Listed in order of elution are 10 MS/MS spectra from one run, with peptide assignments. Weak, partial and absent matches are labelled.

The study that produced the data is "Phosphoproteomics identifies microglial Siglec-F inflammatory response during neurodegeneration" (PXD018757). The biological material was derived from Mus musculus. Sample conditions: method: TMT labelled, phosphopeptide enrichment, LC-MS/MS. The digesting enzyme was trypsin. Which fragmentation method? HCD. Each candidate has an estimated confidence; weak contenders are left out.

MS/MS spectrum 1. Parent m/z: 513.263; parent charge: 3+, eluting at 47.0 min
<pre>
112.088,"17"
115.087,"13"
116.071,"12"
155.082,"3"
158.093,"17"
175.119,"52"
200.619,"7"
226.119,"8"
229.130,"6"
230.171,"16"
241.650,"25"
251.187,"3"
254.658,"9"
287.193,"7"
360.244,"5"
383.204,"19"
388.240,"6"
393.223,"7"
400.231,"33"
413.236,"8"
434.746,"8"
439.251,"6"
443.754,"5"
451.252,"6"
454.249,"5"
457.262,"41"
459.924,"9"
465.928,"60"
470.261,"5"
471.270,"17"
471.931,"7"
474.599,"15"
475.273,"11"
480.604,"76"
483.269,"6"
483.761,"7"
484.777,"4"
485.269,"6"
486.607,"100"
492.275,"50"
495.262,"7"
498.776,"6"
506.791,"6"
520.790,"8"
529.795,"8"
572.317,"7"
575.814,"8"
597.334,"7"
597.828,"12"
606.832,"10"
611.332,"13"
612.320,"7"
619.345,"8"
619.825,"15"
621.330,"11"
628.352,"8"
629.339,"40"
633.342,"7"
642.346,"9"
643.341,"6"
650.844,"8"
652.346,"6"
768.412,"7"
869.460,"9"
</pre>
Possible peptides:
- (+229.16)-GTS(+79.97)PTRGTAPGAR (confidence 0.95)
Ion assignments: 480.604 p-H3PO4^3, 175.119 y1, 492.275 y10^2, 457.262 b3-H3PO4, 629.339 y7, 400.231 y4, 383.204 y4-NH3, 158.093 y1-NH3, 471.270 y5, 112.088 immonium R-NH3, 230.171 intact tag, 611.332 y7-H2O, 597.828 b11-H3PO4^2, 869.460 y9-NH3, 226.119 internal-APG, 520.790 b9-H3PO4^2, 434.746 b7-H3PO4^2, 393.223 y8^2, 287.193 b1, 200.619 y4^2, 768.412 y8-NH3, 633.342 b12-H3PO4^2, 483.761 y10-NH3^2, 572.317 y6, 388.240 b2, 483.269 y10-H2O^2, 229.130 y2-NH3, 485.269 b8-H3PO4^2, 360.244 a2, 155.082 internal-PG

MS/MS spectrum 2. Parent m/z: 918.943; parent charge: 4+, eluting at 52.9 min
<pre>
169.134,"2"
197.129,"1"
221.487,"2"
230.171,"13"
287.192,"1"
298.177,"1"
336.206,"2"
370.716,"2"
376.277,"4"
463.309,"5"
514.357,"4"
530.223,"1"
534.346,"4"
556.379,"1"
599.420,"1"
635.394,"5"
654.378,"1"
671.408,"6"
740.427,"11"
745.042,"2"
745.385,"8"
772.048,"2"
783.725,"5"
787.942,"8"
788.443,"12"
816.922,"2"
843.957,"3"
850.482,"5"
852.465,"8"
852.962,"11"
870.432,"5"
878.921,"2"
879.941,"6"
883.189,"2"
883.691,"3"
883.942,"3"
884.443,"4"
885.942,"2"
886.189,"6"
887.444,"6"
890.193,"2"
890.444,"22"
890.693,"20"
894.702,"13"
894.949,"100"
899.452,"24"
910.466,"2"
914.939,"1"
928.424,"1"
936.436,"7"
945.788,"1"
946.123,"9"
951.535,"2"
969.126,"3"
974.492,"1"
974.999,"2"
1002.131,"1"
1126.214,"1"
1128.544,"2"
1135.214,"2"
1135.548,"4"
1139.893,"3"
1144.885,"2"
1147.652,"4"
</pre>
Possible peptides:
- (+229.16)-GLRDS(+79.97)PSSSEDREEDEPSSRPVTSQTASK(+229.16) (confidence 0.95)
Ion assignments: 230.171 intact tag, 788.443 y13^2 M+1, 740.427 b5-H3PO4, 852.962 y14^2 M+1, 852.465 y14^2, 787.942 y13^2, 936.436 b15-H3PO4^2, 671.408 b4, 463.309 y2, 635.394 y4, 850.482 y6, 534.346 y3, 1147.652 y9, 376.277 y1, 843.957 y14-NH3^2, 974.999 y16^2 M+1, 336.206 b4^2, 951.535 y7, 878.921 b14-H3PO4^2, 745.042 y18^3, 370.716 b5-H3PO4^2, 530.223 internal-EDRE, 556.379 b3, 945.788 y24^3, 287.192 b1, 974.492 y16^2, 654.378 b4-NH3, 298.177 internal-PVT

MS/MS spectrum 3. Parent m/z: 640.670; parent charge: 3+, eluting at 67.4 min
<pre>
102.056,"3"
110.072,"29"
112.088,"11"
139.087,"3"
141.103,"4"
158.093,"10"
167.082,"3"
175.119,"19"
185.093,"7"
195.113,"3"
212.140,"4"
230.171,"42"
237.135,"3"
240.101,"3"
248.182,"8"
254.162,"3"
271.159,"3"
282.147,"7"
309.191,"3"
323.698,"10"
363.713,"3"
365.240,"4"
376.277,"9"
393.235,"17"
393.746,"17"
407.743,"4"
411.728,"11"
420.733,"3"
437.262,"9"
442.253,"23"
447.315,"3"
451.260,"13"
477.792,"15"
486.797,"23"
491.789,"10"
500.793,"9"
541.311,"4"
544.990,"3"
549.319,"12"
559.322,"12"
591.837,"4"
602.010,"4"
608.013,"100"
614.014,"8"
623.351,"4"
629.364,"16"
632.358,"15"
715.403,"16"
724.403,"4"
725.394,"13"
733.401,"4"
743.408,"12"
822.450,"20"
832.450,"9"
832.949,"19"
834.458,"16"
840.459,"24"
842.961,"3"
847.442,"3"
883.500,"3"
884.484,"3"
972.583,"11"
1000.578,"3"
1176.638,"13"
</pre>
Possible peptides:
- (+229.16)-YPRPASVPPS(+79.97)PSLSR (confidence 0.98)
Ion assignments: 608.013 p-H3PO4^3, 230.171 intact tag, 442.253 b6-H2O^2, 822.450 y8-H3PO4, 175.119 y1, 393.235 b1, 715.403 y14-H3PO4^2, 629.364 b3-NH3, 632.358 b10-H3PO4^2, 725.394 y7-H3PO4, 451.260 b6^2, 1176.638 y12-H3PO4, 549.319 b8^2, 559.322 y5, 112.088 immonium R-NH3, 972.583 a7, 411.728 y8-H3PO4^2, 158.093 y1-NH3, 323.698 b3^2, 491.789 b7-H2O^2, 500.793 b7^2, 185.093 internal-PS, 365.240 a1, 407.743 b5^2, 541.311 y5-H2O, 724.403 b12-H3PO4^2, 271.159 y5-H2O^2, 1000.578 b7, 167.082 internal-PS-H2O, 195.113 internal-PP, 254.162 internal-PR, 883.500 b6-H2O, 884.484 b6-NH3, 363.713 b4-NH3^2

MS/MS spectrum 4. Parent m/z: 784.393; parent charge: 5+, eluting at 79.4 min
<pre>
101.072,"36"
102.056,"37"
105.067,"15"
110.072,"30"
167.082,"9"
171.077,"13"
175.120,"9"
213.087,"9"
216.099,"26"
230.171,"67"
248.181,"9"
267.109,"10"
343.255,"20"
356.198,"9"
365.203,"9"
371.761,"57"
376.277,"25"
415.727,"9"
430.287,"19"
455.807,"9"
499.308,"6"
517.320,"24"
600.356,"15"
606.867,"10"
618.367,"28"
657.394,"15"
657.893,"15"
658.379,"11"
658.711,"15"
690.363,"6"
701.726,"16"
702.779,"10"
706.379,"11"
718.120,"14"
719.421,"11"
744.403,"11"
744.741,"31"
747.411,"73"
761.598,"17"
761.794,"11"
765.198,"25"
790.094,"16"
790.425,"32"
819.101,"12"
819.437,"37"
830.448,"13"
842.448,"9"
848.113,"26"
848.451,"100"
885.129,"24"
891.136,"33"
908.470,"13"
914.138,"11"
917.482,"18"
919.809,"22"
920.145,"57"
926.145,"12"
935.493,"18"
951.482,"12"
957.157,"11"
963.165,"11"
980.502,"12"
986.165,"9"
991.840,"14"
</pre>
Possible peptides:
- (+229.16)-LSSTETSQSQSSHEEFRQEVTGSSAVS(+79.97)PIRK(+229.16) (confidence 0.85)
- anything else (confidence 0.15)
Ion assignments: 848.451 b6, 747.411 b5, 230.171 intact tag, 371.761 y4^2, 102.056 immonium E, 101.072 immonium Q, 110.072 immonium H, 618.367 b4, 376.277 y1, 517.320 b3, 343.255 b1, 430.287 b2, 917.482 b7-H2O, 935.493 b7, 600.356 b4-H2O, 657.893 y11-H3PO4^2 M+1, 657.394 y11-H3PO4^2, 830.448 b6-H2O, 719.421 a5, 706.379 y11^2, 606.867 y10-H3PO4^2, 455.807 y6-H3PO4^2, 499.308 b3-H2O

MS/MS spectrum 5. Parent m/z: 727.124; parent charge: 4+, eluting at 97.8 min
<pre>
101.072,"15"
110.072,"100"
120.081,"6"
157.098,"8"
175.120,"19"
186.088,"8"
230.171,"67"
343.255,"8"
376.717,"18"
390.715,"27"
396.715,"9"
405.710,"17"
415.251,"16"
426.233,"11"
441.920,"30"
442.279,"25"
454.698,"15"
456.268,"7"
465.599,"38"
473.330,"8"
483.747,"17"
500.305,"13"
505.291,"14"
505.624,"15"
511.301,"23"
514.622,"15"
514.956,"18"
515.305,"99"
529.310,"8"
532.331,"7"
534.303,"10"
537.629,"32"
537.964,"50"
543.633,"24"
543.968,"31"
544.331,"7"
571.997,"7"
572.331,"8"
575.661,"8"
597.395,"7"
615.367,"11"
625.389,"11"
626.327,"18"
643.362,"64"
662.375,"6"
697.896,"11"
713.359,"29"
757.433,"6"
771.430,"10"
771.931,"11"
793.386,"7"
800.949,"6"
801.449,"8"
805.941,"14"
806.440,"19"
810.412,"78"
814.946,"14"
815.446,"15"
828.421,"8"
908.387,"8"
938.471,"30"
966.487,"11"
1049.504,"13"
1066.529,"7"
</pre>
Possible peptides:
- (+229.16)-LGDQHADK(+229.16)AFSIQGAPSDS(+79.97)GPLR (confidence 0.90)
- (+229.16)-LGDQHADK(+229.16)AFSIQGAPS(+79.97)DSGPLR (confidence 0.10)
Ion assignments for the first candidate: 110.072 immonium H, 515.305 b3, 810.412 y8-H3PO4, 230.171 intact tag, 643.362 b4, 465.599 b9^3, 543.968 b11^3 M+1, 938.471 y10-H3PO4, 441.920 b8^3, 713.359 y7-H3PO4, 390.715 b5^2, 442.279 y4, 543.633 b11^3, 511.301 y5-H3PO4, 806.440 b11-NH3^2, 175.120 y1, 514.956 b10^3 M+1, 483.747 b7^2, 405.710 y8-H3PO4^2, 454.698 y8^2, 815.446 b11^2 M+1, 101.072 immonium Q, 514.622 b10^3, 805.941 b11-H2O^2, 814.946 b11^2, 426.233 b6^2, 966.487 b7, 771.931 b10^2 M+1, 697.896 b9^2, 615.367 a4, 771.430 b10^2, 908.387 y8, 343.255 b1, 186.088 internal-QG, 1066.529 y11-H3PO4, 544.331 internal-ADK(+229.16), 120.081 immonium F, 662.375 b8^2

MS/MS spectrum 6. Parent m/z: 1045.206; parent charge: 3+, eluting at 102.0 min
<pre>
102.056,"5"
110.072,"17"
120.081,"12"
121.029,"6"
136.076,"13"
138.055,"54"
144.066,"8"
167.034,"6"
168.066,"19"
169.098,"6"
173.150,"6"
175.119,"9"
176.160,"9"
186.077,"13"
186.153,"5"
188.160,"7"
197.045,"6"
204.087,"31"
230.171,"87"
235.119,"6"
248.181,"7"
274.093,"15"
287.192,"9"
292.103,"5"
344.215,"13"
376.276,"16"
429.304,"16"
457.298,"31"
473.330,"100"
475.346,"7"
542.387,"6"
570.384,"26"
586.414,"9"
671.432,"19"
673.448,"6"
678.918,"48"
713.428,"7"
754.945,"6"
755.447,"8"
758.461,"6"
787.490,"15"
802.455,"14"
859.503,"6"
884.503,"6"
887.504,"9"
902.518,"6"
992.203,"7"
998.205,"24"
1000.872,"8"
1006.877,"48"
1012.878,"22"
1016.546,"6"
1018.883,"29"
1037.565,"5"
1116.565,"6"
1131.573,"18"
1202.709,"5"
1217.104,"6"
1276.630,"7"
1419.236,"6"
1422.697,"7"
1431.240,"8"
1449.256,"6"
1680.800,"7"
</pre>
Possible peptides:
- (+229.16)-GGLLTSEEDSGFSTS(+79.97)PK(+229.16)DNSLPK(+229.16) (confidence 0.95)
Ion assignments: 473.330 y2, 230.171 intact tag, 678.918 y8^2, 457.298 b3, 570.384 b4, 671.432 b5, 1131.573 b9, 376.276 y1, 429.304 a3, 787.490 y5, 344.215 b2, 120.081 immonium F, 287.192 b1, 586.414 y3, 887.504 b7, 713.428 y9-H3PO4^2, 1422.697 b12, 1016.546 b8, 673.448 y4, 902.518 y6, 542.387 a4, 758.461 b6, 884.503 y6-H2O, 102.056 immonium E

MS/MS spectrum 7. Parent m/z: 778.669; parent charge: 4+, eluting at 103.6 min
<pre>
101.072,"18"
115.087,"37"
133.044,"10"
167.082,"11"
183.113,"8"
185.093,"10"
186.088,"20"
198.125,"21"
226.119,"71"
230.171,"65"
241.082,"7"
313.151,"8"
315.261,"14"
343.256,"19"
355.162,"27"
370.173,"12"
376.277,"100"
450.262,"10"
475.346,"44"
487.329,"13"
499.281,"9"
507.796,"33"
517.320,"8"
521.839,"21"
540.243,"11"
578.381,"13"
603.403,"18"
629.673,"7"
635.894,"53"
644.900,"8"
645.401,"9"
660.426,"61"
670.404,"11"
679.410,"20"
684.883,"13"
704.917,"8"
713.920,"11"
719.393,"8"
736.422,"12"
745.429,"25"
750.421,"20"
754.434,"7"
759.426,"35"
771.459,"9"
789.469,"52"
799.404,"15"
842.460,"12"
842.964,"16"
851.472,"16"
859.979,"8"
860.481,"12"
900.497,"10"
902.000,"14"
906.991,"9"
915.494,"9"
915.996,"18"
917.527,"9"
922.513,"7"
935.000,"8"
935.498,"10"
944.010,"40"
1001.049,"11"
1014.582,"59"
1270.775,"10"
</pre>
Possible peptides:
- (+229.16)-ISSVK(+229.16)S(+79.97)LDSC(+57.02)PSQGLPQEGQVK(+229.16) (confidence 0.98)
Ion assignments: 376.277 y1, 226.119 internal-PQ, 230.171 intact tag, 660.426 y4, 1014.582 y7, 635.894 b8-H3PO4^2, 789.469 y5, 475.346 y2, 944.010 b14-H3PO4^2, 759.426 b10-H3PO4^2, 507.796 y7^2, 355.162 internal-PQE, 521.839 b6-H3PO4^2, 198.125 internal-PQ-CO, 679.410 b9-H3PO4^2, 186.088 internal-QG, 343.256 b1, 915.996 b13-H3PO4^2 M+1, 101.072 immonium Q, 603.403 y3, 851.472 b12-H3PO4^2, 799.404 b10-H2O^2, 315.261 a1, 578.381 b7-H3PO4^2, 487.329 b5^2, 684.883 b8^2, 370.173 internal-PSQG, 540.243 internal-PQEGQ, 167.082 internal-PS-H2O, 450.262 y6-H2O^2, 185.093 internal-PS, 900.497 y6-NH3, 1270.775 b8-H3PO4, 133.044 immonium C(cam), 771.459 y5-H2O, 915.494 b13-H3PO4^2, 499.281 y7-NH3^2, 917.527 y6, 517.320 b3, 313.151 internal-PSQ, 719.393 b9-H2O^2

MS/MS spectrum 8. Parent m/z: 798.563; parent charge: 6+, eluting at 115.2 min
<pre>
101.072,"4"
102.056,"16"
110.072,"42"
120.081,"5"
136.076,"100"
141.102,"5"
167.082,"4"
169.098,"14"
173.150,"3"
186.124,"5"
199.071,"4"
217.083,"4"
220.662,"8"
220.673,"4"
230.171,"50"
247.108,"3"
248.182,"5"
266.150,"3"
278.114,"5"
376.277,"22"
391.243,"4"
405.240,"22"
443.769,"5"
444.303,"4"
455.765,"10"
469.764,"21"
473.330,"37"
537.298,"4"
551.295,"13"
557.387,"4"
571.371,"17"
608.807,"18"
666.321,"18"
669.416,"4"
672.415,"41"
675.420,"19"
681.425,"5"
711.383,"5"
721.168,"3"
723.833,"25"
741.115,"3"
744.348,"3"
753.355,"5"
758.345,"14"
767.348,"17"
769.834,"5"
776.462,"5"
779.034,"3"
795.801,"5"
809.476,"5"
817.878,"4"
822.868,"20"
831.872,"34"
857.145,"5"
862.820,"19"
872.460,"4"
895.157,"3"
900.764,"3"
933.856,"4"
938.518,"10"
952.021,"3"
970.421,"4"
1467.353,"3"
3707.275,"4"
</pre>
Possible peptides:
- (+229.16)-TLLDHEYDDDSEYNVDSYNM(+15.99)PVK(+229.16)DVDK(+229.16)ELS(+79.97)PK(+229.16) (confidence 0.85)
- anything else (confidence 0.15)
Ion assignments: 136.076 immonium Y, 230.171 intact tag, 110.072 immonium H, 672.415 b4, 473.330 y2, 831.872 b12^2, 723.833 b10^2, 405.240 b5^2, 376.277 y1, 469.764 b6^2, 822.868 b12-H2O^2, 666.321 b9^2, 608.807 b8^2, 571.371 y6-H3PO4^2, 767.348 b11^2, 102.056 immonium E, 758.345 b11-H2O^2, 551.295 b7^2, 938.518 b6, 278.114 internal-YN, 809.476 b5, 444.303 b2, 669.416 internal-PVK(+229.16)D, 199.071 internal-SE-H2O, 217.083 internal-SE, 970.421 b14^2, 557.387 b3

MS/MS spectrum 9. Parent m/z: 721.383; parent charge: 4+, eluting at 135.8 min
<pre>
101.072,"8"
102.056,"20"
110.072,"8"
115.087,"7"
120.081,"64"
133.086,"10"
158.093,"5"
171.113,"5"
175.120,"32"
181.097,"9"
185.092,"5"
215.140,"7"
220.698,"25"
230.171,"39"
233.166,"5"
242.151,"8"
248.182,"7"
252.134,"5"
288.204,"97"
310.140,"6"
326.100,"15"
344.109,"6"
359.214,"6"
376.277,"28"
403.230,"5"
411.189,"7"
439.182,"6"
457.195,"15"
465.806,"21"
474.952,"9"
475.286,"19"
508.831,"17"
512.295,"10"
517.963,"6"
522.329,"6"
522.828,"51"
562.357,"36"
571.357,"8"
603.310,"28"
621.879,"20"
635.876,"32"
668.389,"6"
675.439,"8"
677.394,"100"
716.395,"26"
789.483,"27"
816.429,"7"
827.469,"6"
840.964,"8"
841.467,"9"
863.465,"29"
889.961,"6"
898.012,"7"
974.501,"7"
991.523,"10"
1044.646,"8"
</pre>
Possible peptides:
- (+229.16)-ELTK(+229.16)NPET(+79.97)PTELQFIEADLR (confidence 0.95)
Ion assignments: 677.394 b8-H3PO4^2, 288.204 y2, 120.081 immonium F, 522.828 b5^2, 230.171 intact tag, 175.120 y1, 635.876 b7^2, 863.465 y7, 603.310 y5, 716.395 y6, 465.806 b4^2, 102.056 immonium E, 991.523 y8, 841.467 b11-H3PO4^2 M+1, 571.357 b6^2, 242.151 internal-LQ, 1044.646 b5, 101.072 immonium Q, 840.964 b11-H3PO4^2, 215.140 internal-LT, 974.501 y8-NH3, 816.429 b10-H2O^2, 889.961 b11^2, 359.214 b1, 403.230 y3, 158.093 y1-NH3

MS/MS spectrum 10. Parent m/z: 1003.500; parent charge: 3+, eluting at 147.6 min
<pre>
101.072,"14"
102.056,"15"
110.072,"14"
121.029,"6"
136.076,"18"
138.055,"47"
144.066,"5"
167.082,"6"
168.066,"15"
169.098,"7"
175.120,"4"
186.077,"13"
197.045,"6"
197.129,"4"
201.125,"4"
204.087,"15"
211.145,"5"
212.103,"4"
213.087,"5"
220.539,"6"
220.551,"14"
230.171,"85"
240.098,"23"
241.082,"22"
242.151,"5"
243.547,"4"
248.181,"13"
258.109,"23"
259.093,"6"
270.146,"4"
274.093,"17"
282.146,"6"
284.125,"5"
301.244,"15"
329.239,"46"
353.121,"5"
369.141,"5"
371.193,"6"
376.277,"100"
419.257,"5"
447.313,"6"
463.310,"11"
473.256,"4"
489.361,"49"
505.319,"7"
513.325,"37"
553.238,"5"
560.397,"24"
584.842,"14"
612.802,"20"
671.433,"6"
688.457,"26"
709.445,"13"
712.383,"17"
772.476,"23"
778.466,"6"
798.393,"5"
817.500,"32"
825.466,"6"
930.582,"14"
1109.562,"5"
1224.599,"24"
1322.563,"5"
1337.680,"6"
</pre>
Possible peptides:
- (+229.16)-VPSPVS(+79.97)SEDDLQEEEQLEQAIK(+229.16) (confidence 0.70)
- (+229.16)-VPSPVSS(+79.97)EDDLQEEEQLEQAIK(+229.16) (confidence 0.30)
Ion assignments for the first candidate: 376.277 y1, 230.171 intact tag, 489.361 y2, 329.239 b1, 513.325 b3, 817.500 y5, 688.457 y4, 560.397 y3, 1224.599 b10-H3PO4, 240.098 internal-QE-H2O, 258.109 internal-QE, 241.082 internal-EE-H2O, 301.244 a1, 102.056 immonium E, 930.582 y6, 101.072 immonium Q, 709.445 b5, 778.466 b6-H3PO4, 282.146 internal-PSP, 1337.680 b11-H3PO4, 371.193 internal-LQE, 671.433 y4-NH3, 259.093 internal-EE, 1322.563 b10, 242.151 internal-LQ, 1109.562 b9-H3PO4, 197.129 internal-PV